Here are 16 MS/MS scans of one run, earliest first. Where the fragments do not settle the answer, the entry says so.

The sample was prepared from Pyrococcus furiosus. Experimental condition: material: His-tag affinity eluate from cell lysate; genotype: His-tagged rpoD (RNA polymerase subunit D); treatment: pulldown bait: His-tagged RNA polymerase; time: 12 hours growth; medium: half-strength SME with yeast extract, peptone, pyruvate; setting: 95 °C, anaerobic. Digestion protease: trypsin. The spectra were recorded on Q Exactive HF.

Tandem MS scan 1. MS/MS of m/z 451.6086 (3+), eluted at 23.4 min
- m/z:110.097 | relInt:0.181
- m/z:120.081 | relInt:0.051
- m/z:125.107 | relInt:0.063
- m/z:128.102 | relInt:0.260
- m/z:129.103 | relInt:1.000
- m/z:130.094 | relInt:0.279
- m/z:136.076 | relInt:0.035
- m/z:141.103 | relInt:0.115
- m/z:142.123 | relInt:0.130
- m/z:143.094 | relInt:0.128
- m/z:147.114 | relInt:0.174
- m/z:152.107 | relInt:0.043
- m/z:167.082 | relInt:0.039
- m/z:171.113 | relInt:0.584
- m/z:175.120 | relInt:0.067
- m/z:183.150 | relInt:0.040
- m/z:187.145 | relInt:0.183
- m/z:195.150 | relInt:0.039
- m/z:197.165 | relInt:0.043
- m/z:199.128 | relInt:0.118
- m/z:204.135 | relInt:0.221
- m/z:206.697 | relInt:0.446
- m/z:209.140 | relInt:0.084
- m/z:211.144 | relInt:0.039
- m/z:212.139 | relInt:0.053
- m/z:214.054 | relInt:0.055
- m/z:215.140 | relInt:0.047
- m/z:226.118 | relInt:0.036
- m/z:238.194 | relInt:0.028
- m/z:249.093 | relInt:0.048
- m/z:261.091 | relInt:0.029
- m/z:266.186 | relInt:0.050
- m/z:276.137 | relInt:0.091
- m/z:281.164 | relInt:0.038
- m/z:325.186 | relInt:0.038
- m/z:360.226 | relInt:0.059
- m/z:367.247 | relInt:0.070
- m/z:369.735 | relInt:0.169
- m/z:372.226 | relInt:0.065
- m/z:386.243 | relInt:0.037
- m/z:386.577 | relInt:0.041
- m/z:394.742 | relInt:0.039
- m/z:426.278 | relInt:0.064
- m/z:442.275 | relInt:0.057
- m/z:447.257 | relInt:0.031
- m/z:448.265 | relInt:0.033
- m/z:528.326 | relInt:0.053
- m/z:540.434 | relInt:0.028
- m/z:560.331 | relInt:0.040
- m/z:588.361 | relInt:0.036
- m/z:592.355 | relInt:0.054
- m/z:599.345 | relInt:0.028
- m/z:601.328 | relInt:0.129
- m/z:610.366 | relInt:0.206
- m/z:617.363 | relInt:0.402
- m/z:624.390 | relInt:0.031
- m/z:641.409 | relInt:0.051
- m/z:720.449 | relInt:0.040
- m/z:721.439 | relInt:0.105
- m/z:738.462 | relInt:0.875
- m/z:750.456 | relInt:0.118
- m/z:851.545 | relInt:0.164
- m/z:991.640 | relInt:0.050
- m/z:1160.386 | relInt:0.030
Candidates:
1. MKIELPQPRLK (highly likely, 90%)
Identified fragments: 129.103 (y1-H2O), 147.114 (y1), 367.247 (internal PRL), 369.735 (y6++), 426.278 (y7++), 592.355 (internal PQPRL), 641.409 (y5), 721.439 (y6-NH3), 738.462 (y6), 851.545 (y7)

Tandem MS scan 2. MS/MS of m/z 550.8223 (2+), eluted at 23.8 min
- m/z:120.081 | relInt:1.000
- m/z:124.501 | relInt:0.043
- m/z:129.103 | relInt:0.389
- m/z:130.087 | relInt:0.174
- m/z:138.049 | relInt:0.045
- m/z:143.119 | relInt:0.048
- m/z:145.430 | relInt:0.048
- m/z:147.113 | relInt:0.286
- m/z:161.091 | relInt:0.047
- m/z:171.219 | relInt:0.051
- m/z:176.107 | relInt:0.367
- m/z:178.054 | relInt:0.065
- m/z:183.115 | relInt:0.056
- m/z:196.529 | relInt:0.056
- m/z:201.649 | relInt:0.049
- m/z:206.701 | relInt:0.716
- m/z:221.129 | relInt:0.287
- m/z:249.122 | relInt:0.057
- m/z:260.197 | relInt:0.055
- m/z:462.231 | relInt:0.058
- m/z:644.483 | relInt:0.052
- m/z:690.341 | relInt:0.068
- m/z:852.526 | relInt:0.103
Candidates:
1. FTSTKYLIK (highly likely, 90%)
Identified fragments: 120.081 (immonium F), 129.103 (y1-H2O), 130.087 (y1-NH3), 147.113 (y1), 221.129 (a2), 249.122 (b2), 260.197 (y2), 852.526 (y7)

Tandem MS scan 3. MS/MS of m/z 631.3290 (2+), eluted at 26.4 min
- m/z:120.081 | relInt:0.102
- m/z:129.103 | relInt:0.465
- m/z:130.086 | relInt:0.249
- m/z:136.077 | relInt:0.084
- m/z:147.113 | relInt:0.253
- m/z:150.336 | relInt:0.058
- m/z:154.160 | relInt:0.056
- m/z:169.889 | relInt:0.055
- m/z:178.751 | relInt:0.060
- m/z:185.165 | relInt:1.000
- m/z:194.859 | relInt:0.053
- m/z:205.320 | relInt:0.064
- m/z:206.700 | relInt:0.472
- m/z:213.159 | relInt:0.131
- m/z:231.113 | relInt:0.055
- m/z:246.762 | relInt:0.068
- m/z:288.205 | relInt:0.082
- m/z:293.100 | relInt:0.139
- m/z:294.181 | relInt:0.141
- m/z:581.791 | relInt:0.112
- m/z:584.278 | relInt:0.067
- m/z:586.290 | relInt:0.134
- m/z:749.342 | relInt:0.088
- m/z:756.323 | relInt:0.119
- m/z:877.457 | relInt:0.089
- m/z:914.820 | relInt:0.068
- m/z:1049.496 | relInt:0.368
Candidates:
1. VIGDKYYEFK (almost certain, 99%)
Identified fragments: 120.081 (immonium F), 129.103 (y1-H2O), 130.086 (y1-NH3), 136.077 (immonium Y), 147.113 (y1), 185.165 (a2), 213.159 (b2), 294.181 (y2), 581.791 (y9++), 586.290 (y4), 749.342 (y5), 877.457 (y6), 1049.496 (y8)

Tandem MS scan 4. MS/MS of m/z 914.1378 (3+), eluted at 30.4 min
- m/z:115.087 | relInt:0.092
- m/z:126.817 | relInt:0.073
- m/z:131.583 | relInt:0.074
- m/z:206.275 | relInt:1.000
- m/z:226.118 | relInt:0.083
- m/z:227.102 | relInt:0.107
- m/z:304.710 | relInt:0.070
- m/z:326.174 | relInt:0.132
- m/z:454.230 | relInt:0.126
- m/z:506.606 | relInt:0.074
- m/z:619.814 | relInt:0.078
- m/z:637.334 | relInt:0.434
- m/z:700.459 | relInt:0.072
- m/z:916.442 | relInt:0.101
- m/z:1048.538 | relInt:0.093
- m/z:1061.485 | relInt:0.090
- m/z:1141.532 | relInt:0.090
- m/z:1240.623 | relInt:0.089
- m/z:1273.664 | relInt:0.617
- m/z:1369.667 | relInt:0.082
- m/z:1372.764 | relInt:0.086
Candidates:
1. VSEEENKVPEVQVPQSSIDEELKK (about even, 60%)
Identified fragments: 454.230 (internal PEVQ), 637.334 (y11++), 1048.538 (y9), 1141.532 (b10), 1240.623 (b11), 1273.664 (y11)

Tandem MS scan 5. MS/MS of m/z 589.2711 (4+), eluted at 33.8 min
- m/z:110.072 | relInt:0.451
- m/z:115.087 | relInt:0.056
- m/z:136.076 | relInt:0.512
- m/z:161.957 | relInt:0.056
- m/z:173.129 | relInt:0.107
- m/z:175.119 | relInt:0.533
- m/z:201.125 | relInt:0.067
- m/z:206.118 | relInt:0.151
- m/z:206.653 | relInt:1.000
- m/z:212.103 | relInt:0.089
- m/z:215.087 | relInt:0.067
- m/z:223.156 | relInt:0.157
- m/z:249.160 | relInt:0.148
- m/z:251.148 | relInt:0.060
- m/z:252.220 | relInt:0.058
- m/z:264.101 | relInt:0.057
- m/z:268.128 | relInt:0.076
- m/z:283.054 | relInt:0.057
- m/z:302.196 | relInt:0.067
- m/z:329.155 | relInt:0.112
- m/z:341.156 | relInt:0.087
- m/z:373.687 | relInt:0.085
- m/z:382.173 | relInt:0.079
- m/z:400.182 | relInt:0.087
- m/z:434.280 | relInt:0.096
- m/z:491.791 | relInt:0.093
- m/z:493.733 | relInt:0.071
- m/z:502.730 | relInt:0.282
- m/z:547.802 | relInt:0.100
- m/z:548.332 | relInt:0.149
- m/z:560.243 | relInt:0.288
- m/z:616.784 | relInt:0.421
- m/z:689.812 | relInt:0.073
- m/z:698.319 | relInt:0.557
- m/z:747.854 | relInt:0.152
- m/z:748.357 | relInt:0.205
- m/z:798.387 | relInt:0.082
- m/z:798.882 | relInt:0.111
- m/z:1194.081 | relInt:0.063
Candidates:
1. NPSTPMMTVYLDEEHRYDR (almost certain, 99%)
Identified fragments: 110.072 (immonium H), 136.076 (immonium Y), 173.129 (internal TV-CO), 175.119 (y1), 201.125 (internal TV), 212.103 (b2), 373.687 (y5++), 382.173 (b4-H2O), 400.182 (b4), 493.733 (y7-H2O++), 502.730 (y7++), 560.243 (y8++), 616.784 (y9++), 689.812 (y10-NH3++), 698.319 (y10++), 747.854 (y11++), 748.357 (y11++ iso1), 798.387 (y12++), 798.882 (y12++ iso1)

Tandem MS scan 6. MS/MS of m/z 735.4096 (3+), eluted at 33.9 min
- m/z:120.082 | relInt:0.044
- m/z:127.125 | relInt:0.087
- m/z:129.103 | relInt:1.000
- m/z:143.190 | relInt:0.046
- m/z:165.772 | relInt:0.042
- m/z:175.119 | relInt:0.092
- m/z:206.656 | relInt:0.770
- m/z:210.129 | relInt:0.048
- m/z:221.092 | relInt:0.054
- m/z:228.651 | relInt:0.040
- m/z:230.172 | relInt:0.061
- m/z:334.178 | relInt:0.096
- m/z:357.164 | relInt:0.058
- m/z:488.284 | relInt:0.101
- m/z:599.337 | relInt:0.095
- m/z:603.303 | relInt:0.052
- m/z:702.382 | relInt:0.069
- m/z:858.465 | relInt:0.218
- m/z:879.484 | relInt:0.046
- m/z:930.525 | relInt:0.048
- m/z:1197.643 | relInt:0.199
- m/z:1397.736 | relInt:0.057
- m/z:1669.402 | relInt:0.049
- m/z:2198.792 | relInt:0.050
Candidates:
1. VKGYIFVEAPNKGVVDEAIR (highly likely, 90%)
Identified fragments: 120.082 (immonium F), 175.119 (y1), 334.178 (internal GYI), 488.284 (y4), 599.337 (y11++), 603.303 (y5), 702.382 (y6), 858.465 (y8), 1197.643 (y11), 1397.736 (y13)

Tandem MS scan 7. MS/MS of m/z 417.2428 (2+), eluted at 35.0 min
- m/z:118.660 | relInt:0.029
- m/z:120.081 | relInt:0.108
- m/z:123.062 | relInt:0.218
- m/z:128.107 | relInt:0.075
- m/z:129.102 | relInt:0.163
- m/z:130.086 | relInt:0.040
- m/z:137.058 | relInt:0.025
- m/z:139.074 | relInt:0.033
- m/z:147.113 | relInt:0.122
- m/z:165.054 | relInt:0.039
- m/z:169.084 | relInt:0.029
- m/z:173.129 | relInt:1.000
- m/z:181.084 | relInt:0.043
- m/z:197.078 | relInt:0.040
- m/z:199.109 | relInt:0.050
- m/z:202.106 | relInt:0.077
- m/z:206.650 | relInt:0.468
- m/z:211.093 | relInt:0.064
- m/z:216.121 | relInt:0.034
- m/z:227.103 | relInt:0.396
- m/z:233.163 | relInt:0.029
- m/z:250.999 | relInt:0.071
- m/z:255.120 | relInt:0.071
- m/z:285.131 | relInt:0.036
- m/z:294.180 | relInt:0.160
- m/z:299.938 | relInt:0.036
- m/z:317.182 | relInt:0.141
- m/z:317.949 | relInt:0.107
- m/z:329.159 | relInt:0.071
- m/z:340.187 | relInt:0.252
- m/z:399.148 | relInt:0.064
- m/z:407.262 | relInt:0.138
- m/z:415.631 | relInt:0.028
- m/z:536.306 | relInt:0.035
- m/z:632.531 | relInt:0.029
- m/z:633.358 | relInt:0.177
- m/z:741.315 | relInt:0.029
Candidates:
1. SLPEIFK (almost certain, 99%)
Identified fragments: 120.081 (immonium F), 129.102 (y1-H2O), 130.086 (y1-NH3), 147.113 (y1), 173.129 (a2), 199.109 (internal PE-CO), 227.103 (internal PE), 294.180 (y2), 317.182 (y5++), 340.187 (internal LPE), 407.262 (y3), 536.306 (y4), 633.358 (y5)

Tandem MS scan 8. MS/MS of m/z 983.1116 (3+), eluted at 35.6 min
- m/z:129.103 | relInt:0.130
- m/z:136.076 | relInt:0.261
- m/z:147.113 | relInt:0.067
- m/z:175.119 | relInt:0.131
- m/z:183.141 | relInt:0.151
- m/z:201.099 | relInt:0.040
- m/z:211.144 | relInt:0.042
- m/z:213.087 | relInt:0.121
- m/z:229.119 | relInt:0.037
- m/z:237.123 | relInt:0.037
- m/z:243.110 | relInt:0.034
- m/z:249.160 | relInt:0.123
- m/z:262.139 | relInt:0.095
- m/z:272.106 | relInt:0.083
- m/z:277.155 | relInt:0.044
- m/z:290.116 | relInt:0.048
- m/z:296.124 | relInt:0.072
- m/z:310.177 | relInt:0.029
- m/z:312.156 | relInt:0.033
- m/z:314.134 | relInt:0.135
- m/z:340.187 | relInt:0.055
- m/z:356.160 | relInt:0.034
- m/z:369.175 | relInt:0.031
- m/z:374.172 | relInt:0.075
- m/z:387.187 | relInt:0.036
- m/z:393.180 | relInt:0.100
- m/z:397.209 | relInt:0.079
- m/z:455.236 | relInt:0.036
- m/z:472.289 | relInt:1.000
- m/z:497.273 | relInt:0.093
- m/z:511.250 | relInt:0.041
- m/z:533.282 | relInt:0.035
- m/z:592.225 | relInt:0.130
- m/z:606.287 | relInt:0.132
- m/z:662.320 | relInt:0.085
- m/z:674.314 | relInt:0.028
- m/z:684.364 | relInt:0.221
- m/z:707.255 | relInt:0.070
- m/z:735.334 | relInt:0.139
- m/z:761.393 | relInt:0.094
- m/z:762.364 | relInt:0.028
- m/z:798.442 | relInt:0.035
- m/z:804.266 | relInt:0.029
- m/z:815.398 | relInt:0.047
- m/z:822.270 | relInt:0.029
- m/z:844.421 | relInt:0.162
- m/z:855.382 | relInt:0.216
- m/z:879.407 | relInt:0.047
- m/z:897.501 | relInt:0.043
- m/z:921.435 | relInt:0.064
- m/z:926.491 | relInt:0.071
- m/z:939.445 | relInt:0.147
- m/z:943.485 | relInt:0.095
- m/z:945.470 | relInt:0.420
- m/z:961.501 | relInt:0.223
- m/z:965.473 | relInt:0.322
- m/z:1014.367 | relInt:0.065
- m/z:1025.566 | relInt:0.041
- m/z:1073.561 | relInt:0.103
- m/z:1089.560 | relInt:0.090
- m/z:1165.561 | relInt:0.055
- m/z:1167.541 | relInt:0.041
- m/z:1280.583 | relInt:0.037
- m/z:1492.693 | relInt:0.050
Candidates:
1. KM(ox)SAVEVTVPDTYDDDGYPIEGGVMDK (highly likely, 90%)
Identified fragments: 129.103 (y1-H2O), 136.076 (immonium Y), 147.113 (y1), 262.139 (y2), 296.124 (internal PDT-H2O), 312.156 (internal VPD), 314.134 (internal PDT), 340.187 (internal PIE), 387.187 (internal SAVE), 393.180 (y3), 397.209 (internal PIEG), 533.282 (b5), 592.225 (internal PDTYD), 606.287 (y6), 662.320 (b6), 707.255 (internal PDTYDD), 735.334 (y7), 761.393 (b7), 844.421 (b8-H2O), 897.501 (b9-CH4SO), 943.485 (b9-H2O), 945.470 (y9), 961.501 (b9), 1165.561 (y11), 1280.583 (y12)

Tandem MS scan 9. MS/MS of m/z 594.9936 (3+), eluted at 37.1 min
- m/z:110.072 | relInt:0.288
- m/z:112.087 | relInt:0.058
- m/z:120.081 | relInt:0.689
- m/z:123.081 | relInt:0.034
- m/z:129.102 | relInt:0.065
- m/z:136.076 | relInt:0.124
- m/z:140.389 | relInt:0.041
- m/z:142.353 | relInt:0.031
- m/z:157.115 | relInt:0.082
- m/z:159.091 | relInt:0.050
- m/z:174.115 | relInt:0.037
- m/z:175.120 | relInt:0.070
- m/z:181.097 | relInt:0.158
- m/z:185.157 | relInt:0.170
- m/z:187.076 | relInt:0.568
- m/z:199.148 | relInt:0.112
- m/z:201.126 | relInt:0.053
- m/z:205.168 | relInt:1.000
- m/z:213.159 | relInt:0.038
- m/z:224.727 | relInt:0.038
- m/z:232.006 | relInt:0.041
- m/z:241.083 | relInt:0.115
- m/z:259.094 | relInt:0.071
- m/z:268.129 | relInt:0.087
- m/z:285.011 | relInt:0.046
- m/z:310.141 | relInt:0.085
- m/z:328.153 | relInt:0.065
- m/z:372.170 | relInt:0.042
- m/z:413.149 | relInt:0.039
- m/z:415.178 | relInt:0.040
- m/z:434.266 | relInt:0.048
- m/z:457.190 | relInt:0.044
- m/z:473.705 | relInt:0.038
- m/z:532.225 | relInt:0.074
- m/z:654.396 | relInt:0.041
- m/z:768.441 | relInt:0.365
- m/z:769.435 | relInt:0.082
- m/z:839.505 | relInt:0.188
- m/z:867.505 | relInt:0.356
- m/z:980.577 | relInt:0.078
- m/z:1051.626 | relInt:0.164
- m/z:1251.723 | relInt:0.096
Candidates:
1. IVIRGDNVLAISPTEEG (highly likely, 90%)
Identified fragments: 112.087 (immonium R-NH3), 213.159 (b2), 310.141 (internal PTE-H2O), 328.153 (internal PTE), 457.190 (internal PTEE), 532.225 (y5), 654.396 (b6), 768.441 (b7), 839.505 (a8), 867.505 (b8), 980.577 (b9), 1051.626 (b10), 1251.723 (b12)

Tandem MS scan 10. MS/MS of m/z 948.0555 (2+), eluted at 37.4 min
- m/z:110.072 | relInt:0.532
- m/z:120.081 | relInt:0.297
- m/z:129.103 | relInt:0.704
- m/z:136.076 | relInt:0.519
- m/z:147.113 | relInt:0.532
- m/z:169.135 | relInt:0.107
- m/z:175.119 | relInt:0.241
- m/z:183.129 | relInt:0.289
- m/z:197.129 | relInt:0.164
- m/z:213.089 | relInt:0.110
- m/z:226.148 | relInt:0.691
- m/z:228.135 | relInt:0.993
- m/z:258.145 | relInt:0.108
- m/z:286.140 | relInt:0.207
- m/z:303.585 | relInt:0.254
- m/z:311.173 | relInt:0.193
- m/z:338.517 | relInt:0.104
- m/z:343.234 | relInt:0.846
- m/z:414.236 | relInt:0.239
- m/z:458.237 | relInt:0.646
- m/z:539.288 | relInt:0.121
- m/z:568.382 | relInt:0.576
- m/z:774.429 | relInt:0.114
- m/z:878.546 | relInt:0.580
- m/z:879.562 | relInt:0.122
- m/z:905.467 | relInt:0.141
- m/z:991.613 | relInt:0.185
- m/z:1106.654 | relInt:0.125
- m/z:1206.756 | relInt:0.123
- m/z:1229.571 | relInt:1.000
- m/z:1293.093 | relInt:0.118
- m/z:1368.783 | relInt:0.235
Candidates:
1. KDGILYVDIPNVPKPVK (almost certain, 99%)
Identified fragments: 129.103 (y1-H2O), 136.076 (immonium Y), 147.113 (y1), 286.140 (internal DGI), 311.173 (internal PNV), 343.234 (y3), 414.236 (b4), 568.382 (y5), 878.546 (y8), 1106.654 (y10), 1368.783 (y12)

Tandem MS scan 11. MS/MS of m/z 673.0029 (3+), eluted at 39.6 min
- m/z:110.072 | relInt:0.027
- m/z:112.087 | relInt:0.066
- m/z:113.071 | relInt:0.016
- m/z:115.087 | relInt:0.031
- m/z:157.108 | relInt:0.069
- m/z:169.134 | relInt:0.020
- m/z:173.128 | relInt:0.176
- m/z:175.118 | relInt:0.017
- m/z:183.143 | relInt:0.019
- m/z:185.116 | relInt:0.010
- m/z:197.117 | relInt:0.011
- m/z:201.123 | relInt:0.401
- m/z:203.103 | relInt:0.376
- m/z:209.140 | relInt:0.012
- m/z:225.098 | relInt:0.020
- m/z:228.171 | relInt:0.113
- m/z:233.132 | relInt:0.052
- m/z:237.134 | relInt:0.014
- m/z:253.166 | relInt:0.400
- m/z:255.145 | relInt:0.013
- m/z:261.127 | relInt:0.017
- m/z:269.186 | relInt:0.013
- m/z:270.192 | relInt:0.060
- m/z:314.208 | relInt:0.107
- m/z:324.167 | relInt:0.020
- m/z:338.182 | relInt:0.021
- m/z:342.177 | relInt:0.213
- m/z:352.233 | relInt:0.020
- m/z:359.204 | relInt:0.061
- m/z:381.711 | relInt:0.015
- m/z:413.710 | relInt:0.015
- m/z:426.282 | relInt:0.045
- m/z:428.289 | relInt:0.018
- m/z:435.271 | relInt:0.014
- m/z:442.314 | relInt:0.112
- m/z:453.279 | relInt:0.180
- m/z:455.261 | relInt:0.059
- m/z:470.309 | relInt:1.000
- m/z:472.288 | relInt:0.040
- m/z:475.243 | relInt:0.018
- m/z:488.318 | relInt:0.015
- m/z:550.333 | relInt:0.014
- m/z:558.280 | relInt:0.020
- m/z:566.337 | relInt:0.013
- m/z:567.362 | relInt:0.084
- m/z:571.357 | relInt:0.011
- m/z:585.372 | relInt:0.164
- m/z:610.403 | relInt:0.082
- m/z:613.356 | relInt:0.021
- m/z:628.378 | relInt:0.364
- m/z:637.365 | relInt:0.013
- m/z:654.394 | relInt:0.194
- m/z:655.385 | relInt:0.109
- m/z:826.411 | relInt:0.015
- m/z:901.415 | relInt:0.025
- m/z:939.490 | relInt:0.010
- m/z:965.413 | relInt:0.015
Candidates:
1. M(ox)LLSHVELIDDIM(ox)HYR (highly likely, 90%)
Identified fragments: 110.072 (immonium H), 112.087 (immonium R-NH3), 157.108 (y1-H2O), 175.118 (y1), 233.132 (a2), 261.127 (b2), 338.182 (y2), 413.710 (b7++), 475.243 (y3), 558.280 (y4-CH4SO), 826.411 (b7), 901.415 (y7-CH4SO), 939.490 (b8), 965.413 (y7)

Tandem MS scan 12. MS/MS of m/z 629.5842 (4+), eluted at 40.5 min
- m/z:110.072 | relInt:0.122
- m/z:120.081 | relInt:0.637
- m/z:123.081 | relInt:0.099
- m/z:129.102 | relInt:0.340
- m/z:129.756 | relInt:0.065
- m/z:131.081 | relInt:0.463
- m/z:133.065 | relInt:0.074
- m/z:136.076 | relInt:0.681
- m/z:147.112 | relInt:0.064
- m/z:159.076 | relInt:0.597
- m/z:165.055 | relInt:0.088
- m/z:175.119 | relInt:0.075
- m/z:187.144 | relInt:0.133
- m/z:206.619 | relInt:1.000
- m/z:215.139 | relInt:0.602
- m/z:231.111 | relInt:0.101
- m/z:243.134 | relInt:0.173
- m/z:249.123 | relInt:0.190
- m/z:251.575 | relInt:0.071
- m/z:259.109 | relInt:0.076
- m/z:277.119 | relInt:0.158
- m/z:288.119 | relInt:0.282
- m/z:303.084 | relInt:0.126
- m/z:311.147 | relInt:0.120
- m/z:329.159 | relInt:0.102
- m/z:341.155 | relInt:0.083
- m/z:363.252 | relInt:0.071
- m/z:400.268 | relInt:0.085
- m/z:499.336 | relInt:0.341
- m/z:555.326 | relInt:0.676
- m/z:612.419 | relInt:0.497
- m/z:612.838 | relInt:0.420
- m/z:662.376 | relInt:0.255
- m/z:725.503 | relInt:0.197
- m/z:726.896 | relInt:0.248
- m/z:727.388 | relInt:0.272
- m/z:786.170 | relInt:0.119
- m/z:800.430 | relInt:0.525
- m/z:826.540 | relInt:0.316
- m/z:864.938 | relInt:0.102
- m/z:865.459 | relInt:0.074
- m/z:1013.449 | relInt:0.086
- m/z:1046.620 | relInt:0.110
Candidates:
1. LESSFKSAEFEVDGYTLIVRPK (highly likely, 90%)
Identified fragments: 120.081 (immonium F), 129.102 (y1-H2O), 136.076 (immonium Y), 147.112 (y1), 215.139 (a2), 243.134 (b2), 288.119 (internal SAE), 363.252 (y6++), 400.268 (y3), 499.336 (y4), 612.419 (y5), 725.503 (y6), 826.540 (y7), 1046.620 (y9)

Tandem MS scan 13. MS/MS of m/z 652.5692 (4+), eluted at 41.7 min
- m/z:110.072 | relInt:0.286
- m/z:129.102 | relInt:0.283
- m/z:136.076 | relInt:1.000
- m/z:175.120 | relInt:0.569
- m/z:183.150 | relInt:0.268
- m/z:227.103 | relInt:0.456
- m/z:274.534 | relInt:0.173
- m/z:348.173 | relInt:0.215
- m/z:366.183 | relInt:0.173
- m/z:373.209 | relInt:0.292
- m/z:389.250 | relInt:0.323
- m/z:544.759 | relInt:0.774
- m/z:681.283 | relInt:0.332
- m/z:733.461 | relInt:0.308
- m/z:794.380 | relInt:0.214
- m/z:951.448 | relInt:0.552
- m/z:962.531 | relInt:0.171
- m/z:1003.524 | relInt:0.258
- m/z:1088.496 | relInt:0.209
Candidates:
1. EVHGEELPEIWTVHGFENTIDR (highly likely, 90%)
Identified fragments: 110.072 (immonium H), 175.120 (y1), 227.103 (internal PE), 348.173 (b3-H2O), 366.183 (b3), 544.759 (y9++), 681.283 (b6), 794.380 (b7), 951.448 (y8), 1088.496 (y9)

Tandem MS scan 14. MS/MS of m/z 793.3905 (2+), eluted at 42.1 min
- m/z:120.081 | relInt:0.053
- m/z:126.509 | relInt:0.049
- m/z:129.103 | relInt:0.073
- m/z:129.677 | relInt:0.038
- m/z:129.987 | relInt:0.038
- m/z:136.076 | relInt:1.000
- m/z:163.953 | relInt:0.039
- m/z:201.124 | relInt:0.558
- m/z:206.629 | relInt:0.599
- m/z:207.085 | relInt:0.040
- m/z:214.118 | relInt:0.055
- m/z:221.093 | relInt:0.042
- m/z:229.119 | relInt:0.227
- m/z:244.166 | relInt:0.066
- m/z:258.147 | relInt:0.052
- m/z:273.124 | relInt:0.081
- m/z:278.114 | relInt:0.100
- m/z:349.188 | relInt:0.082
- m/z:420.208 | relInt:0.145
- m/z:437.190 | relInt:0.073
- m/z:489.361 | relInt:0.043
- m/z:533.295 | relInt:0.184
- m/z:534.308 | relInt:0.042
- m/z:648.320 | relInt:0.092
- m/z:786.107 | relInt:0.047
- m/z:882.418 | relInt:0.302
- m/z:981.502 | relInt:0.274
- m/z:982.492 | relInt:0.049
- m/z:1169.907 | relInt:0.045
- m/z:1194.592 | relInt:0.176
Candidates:
1. DLYGGVVSFDLGSEK (almost certain, 99%)
Identified fragments: 120.081 (immonium F), 129.103 (y1-H2O), 136.076 (immonium Y), 201.124 (a2), 214.118 (internal GGV), 221.093 (internal YG), 229.119 (b2), 258.147 (y2-H2O), 278.114 (internal YGG), 420.208 (y4), 533.295 (y5), 648.320 (y6), 882.418 (y8), 981.502 (y9), 1194.592 (y12)

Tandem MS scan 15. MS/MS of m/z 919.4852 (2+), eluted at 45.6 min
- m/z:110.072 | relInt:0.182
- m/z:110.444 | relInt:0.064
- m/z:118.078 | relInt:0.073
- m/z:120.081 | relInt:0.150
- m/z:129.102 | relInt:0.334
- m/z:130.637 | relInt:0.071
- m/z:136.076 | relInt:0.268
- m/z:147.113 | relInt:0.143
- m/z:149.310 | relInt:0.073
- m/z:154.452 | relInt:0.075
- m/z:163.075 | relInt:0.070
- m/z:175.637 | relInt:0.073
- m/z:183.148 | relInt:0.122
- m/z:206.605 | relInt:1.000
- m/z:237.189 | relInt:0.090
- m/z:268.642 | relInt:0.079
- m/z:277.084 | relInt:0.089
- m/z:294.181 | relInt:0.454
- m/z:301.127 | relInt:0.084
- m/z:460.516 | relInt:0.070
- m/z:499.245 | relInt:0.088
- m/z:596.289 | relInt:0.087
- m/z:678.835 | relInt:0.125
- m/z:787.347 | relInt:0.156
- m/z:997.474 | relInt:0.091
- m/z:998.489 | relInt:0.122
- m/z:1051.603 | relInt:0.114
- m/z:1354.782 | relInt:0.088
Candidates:
1. M(ox)EPLHYPIYLTAVFK (highly likely, 90%)
Identified fragments: 110.072 (immonium H), 120.081 (immonium F), 129.102 (y1-H2O), 136.076 (immonium Y), 147.113 (y1), 277.084 (b2), 294.181 (y2), 301.127 (internal HY), 499.245 (b8++), 678.835 (b11-H2O++), 787.347 (b6), 997.474 (b8), 1051.603 (y9)

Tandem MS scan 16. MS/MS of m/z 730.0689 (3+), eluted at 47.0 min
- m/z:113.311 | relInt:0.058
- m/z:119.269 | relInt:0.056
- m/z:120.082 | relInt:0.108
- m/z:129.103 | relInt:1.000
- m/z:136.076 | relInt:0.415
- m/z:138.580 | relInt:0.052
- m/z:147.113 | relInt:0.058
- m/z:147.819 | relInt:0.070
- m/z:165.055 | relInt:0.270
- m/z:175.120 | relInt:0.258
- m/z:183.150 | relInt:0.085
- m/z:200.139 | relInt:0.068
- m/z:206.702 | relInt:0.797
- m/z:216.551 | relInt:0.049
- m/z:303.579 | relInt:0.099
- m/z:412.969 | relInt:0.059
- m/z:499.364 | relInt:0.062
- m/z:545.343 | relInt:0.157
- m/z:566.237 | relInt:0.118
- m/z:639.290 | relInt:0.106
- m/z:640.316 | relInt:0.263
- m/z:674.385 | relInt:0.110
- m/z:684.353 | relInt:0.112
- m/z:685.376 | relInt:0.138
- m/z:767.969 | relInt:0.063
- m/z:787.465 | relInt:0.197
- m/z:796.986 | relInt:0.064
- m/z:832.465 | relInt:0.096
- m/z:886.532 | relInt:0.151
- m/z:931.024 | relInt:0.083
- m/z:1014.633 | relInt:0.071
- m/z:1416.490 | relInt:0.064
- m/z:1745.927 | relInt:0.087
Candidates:
1. KAYYLGM(ox)M(ox)ALKVIELSLGR (highly likely, 90%)
Identified fragments: 136.076 (immonium Y), 175.120 (y1), 200.139 (b2), 545.343 (y5), 674.385 (y6), 787.465 (y7), 886.532 (y8), 1014.633 (y9)